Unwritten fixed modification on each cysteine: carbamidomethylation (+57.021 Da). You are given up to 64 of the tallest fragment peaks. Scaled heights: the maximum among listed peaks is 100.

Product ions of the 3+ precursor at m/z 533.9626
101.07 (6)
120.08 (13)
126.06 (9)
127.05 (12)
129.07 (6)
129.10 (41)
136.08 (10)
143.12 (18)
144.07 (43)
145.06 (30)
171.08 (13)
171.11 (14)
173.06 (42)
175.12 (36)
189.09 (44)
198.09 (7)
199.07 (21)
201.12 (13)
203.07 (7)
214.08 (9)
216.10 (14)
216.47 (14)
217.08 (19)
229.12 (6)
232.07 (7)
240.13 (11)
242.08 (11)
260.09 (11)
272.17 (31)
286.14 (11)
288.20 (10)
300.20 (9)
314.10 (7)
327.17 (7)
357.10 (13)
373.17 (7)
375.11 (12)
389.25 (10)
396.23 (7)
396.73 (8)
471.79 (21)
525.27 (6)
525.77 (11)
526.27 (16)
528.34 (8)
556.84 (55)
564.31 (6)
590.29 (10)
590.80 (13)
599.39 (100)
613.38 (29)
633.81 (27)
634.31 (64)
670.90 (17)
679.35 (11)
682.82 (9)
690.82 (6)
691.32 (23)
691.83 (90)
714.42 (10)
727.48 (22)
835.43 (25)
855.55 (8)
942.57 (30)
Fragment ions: 175.12 is y1 +R | 288.20 is y2 +I | 389.25 is y3 +T | 599.39 is y5 +PI | 300.20 is y5^2 | 727.48 is y6 +K | 942.57 is y8 +SQ | 471.79 is y8^2 | 528.34 is y9^2 +I | 556.84 is y10^2 +G | 613.38 is y11^2 +L | 670.90 is y12^2 +D | 714.42 is y13^2 +S | 173.06 is b2 +N[+0.9840]G | 260.09 is b3 +S | 375.11 is b4 +D | 242.08 is b3-H2O | 357.10 is b4-H2O | 145.06 is a2 | 286.14 is int(DLG) | 373.17 is int(GSDL) | 101.07 is imm(Q)
Hits:
  N[+0.9840]GSDLGISQKPITIR, probability 98%
PTMs: deamidation on N1 | Calculated mass: 1598.8628 Da | Bond coverage: 11 of 14 | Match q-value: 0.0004 | Protein: Reticulon-3 (RTN3, O95197) | Residues: 799-813 | Protein's organism: Homo sapiens | Observed mass: 1598.866 Da

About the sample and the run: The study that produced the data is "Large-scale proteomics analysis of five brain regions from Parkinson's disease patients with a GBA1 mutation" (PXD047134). organism=Homo sapiens. Non-targeted proteomics of post-mortem brain tissue from Parkinson's disease patients with a GBA1 mutation, idiopathic Parkinson's disease patients and matched controls. The study asks how protein levels and pathways differ between these groups across five brain regions. The digestion used trypsin. The instrument was Q Exactive HF, and the fragmentation method was HCD.